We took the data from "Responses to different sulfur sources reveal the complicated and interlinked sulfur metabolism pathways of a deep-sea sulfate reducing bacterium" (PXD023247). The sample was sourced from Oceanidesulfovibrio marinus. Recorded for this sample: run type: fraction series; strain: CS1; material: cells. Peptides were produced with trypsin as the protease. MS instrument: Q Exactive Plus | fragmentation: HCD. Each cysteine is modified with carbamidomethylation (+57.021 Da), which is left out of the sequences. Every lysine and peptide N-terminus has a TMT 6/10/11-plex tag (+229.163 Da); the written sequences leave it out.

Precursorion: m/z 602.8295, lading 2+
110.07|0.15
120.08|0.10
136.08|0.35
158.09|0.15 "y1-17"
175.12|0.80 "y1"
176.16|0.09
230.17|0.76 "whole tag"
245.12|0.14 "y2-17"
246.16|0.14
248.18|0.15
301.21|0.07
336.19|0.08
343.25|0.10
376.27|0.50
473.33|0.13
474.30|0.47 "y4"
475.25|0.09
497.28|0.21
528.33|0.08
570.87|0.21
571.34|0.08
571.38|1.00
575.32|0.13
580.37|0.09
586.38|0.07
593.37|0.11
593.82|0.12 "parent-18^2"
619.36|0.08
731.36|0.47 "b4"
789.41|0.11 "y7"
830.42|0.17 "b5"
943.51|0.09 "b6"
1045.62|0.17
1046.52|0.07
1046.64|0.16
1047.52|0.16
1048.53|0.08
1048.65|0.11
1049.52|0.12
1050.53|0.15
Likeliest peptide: WAEDVLSR (firm)
Precursor error: -0.5 ppm
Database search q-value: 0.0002